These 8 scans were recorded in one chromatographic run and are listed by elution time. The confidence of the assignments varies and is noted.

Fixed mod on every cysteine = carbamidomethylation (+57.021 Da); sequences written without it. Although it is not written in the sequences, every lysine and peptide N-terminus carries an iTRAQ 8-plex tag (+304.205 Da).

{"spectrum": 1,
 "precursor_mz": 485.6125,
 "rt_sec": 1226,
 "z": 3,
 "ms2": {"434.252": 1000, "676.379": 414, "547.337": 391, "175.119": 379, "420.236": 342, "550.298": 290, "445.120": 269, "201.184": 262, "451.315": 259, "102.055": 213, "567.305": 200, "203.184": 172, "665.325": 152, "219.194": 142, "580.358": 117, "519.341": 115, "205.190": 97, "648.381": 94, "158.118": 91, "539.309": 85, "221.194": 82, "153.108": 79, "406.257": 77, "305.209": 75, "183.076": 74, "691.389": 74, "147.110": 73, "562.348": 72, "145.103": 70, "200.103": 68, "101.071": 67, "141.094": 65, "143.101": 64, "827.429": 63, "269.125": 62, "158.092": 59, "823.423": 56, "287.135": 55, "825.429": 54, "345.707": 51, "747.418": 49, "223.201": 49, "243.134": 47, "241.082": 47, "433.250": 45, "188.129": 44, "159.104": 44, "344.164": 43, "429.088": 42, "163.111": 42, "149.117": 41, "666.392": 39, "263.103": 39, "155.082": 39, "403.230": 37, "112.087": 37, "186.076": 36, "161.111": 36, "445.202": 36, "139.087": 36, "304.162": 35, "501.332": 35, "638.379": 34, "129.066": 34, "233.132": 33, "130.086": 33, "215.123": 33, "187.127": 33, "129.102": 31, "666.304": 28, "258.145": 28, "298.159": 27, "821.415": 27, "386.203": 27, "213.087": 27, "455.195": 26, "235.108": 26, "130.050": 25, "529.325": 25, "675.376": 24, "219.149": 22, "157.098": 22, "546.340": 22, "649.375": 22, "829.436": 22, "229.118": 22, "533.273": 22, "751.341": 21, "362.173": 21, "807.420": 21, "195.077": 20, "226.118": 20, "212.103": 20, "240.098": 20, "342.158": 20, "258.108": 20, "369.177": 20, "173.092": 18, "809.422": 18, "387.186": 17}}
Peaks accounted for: nothing assigned
Putative IDs: none found

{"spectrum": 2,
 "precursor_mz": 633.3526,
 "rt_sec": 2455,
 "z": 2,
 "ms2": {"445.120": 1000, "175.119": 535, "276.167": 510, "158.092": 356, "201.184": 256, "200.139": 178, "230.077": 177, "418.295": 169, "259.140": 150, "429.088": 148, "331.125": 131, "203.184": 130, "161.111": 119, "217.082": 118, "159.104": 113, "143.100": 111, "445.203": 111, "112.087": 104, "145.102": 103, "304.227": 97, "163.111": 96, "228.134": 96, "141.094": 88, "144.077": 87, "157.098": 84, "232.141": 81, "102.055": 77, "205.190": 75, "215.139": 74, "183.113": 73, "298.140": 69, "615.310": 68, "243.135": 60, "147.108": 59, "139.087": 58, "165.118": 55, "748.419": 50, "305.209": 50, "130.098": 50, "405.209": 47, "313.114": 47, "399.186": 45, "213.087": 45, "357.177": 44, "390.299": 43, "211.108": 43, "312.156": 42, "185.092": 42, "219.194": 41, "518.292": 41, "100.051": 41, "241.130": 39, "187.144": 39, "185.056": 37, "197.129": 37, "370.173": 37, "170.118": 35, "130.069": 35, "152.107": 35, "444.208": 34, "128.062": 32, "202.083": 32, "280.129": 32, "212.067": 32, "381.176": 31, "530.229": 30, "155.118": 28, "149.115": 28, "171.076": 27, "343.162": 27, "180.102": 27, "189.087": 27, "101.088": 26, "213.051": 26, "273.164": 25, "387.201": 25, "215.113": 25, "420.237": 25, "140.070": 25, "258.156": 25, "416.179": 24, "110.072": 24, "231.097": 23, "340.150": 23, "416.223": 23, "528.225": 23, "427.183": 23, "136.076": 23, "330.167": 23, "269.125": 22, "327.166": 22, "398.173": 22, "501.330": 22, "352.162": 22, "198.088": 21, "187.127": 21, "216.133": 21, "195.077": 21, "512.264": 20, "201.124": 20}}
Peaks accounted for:
y(1) 175.119
y(2) 276.167
y(3) 405.209
y(4) 518.292
b(1) 418.295
b(4) 748.419
y(1)-NH3 158.092
y(2)-H2O 258.156
y(2)-NH3 259.140
y(3)-H2O 387.201
y(5)-NH3 615.310
b(2)-H2O 501.330
a(1) 390.299
int(TDN-H2O) 313.114
int(TDN) 331.125
int(DNL) 343.162
int(NLE) 357.177
int(TDNL) 444.208
imm E 102.055
imm R-NH3 112.087
whole tag 305.209
Putative IDs:
* LTDNLETR	very likely
Modified residues: only the fixed ones; Theoretical neutral mass: 1264.6930 Da

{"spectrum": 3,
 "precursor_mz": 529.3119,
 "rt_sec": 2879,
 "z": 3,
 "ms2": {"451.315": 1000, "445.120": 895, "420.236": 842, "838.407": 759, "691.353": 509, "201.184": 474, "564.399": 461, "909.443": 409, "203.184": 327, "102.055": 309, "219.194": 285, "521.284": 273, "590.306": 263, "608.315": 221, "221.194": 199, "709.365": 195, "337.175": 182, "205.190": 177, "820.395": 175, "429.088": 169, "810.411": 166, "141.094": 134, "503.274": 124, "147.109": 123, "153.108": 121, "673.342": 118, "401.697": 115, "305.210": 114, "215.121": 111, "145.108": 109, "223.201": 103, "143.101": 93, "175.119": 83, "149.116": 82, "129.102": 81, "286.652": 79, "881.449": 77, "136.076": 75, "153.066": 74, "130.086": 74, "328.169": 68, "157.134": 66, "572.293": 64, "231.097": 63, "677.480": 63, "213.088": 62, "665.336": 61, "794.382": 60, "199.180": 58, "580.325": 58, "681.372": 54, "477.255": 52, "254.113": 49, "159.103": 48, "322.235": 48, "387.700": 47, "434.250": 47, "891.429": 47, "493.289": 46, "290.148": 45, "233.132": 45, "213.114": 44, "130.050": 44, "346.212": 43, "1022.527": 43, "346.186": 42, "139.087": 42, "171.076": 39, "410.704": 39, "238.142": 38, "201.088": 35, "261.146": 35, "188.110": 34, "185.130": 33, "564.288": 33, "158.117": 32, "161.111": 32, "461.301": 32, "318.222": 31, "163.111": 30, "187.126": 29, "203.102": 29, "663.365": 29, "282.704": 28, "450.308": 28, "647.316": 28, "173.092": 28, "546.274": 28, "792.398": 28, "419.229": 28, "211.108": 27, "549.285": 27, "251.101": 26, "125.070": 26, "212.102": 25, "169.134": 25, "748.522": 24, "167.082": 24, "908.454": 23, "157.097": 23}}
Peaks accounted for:
y(1) 451.315
y(2) 564.399
y(2)++ 282.704
y(3) 677.480
y(4) 748.522
b(1) 420.236
b(2) 521.284
b(3) 608.315
b(4) 709.365
b(5) 838.407
b(6) 909.443
b(7) 1022.527
b(2)-H2O 503.274
b(3)-H2O 590.306
b(4)-H2O 691.353
b(5)-H2O 820.395
b(6)-H2O 891.429
a(2) 493.289
a(3) 580.325
a(4) 681.372
a(5) 810.411
a(6) 881.449
int(AL-CO) 157.134
int(EA-CO) 173.092
int(AL) 185.130
int(EA) 201.088
int(TE-CO) 203.102
int(TE-H2O) 213.088
int(TE) 231.097
imm E 102.055
whole tag 305.210
Putative IDs:
* DTSTEALLK	near certain
Modified residues: only the fixed ones; Theoretical neutral mass: 1584.9184 Da

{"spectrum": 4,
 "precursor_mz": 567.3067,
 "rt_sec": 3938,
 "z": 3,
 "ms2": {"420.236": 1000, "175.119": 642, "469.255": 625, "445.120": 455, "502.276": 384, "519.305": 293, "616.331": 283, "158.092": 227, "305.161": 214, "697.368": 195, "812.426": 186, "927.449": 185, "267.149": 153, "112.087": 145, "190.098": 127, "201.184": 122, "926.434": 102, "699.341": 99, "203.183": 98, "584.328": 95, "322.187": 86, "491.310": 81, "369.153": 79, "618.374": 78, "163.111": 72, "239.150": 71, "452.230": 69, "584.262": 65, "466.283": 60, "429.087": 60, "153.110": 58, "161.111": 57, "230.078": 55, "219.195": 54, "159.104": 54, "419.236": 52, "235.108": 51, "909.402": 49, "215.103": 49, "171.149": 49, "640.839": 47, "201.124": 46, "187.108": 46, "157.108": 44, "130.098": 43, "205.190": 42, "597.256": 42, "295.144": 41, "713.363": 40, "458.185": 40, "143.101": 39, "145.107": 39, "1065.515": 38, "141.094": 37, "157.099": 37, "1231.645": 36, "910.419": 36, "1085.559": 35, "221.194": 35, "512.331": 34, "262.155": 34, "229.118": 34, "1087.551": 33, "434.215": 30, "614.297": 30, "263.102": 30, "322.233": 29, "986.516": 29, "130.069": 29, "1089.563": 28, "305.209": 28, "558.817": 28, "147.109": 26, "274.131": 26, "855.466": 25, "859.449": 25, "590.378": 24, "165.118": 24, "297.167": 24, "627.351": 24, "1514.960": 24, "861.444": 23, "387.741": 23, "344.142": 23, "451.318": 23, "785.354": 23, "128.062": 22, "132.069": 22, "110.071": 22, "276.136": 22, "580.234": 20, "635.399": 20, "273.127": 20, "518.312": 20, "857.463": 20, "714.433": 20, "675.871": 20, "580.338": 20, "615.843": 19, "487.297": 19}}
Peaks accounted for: nothing assigned
Putative IDs: none found

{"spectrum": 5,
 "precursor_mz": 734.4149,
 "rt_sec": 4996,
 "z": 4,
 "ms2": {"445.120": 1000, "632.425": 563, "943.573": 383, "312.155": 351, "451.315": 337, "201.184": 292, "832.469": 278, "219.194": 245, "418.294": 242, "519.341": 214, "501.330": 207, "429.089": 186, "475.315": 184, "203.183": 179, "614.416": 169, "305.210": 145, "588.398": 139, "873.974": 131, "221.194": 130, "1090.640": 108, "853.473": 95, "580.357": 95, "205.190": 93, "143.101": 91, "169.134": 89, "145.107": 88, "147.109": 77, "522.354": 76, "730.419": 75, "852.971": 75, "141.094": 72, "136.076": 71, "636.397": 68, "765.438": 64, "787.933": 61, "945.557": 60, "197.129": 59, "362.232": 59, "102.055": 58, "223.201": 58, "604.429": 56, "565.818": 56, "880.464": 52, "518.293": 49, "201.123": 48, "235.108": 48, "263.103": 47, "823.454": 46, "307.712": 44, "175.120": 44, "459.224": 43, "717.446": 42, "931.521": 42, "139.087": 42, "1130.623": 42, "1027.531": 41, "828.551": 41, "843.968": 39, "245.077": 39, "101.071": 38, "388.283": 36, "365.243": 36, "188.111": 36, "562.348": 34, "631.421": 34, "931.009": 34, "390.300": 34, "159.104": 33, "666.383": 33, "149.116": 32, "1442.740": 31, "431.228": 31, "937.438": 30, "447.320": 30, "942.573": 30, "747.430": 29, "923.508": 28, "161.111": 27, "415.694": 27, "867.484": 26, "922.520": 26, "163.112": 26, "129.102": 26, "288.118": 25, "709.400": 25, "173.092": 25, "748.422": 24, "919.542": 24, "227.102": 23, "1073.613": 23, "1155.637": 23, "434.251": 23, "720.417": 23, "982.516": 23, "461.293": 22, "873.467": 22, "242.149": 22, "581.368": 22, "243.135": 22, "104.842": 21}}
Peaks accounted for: nothing assigned
Putative IDs: unassigned

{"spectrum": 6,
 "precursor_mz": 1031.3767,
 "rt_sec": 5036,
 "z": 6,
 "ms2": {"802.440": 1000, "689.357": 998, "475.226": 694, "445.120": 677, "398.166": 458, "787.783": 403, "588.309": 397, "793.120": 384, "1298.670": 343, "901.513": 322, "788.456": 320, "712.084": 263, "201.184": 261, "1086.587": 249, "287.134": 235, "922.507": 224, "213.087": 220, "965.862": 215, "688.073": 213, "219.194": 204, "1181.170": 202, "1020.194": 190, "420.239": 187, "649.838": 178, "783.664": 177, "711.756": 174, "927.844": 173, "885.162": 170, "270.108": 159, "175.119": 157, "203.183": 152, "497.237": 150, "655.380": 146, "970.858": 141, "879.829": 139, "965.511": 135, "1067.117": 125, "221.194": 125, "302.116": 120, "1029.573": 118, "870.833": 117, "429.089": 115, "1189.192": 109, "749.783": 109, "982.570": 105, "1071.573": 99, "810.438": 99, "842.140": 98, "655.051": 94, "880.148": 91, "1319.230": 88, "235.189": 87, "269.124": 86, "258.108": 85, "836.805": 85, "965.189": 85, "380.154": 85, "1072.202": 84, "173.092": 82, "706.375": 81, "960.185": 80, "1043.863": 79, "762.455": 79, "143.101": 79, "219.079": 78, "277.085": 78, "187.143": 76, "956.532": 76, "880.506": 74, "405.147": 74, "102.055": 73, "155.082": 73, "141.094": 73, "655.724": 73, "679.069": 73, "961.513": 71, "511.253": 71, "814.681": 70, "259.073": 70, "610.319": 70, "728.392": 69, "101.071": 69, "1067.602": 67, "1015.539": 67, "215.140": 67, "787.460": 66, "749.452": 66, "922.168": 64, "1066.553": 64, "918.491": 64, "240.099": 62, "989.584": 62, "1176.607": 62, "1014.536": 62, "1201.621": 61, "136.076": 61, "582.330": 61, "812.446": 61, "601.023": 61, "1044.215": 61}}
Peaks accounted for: nothing assigned
Putative IDs: none found

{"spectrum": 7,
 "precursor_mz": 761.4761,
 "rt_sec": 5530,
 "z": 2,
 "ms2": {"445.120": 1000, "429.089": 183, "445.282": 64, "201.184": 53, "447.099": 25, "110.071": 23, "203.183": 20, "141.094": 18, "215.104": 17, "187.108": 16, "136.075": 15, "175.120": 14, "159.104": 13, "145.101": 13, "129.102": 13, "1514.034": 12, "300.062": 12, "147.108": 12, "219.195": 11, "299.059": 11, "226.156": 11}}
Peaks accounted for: nothing assigned
Putative IDs:
* NELLSPLK	toss-up

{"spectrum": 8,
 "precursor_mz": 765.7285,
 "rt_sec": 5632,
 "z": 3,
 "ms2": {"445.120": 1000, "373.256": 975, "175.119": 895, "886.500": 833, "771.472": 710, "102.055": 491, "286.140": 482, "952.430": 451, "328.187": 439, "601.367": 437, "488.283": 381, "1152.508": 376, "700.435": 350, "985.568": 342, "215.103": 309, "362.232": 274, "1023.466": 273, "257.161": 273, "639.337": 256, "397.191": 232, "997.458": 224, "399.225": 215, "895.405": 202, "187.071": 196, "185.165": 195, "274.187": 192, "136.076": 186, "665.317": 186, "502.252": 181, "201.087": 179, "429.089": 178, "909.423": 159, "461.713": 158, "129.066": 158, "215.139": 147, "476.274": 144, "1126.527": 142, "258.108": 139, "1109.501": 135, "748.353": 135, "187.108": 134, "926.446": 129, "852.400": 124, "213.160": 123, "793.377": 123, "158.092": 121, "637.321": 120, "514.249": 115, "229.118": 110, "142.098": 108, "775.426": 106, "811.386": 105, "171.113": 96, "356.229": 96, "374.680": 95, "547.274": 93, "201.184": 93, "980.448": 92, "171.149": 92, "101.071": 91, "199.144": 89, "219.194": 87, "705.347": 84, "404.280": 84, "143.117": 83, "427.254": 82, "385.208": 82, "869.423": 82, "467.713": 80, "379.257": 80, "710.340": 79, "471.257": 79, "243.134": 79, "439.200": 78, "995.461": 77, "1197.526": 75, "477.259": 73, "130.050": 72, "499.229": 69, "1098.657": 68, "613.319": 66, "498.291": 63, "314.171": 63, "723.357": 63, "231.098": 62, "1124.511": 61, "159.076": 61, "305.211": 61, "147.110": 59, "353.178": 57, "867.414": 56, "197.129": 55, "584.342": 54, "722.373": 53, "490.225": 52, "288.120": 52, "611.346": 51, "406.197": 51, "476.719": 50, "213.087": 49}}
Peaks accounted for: nothing assigned
Putative IDs: none found

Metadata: Source species: Rattus rattus. Conditions of this sample: material: INS-1E insulinoma cells; strain: INS-1E. The proteins had been digested by trypsin. The mass spectrometer used was LTQ Orbitrap Velos, with HCD as the fragmentation method.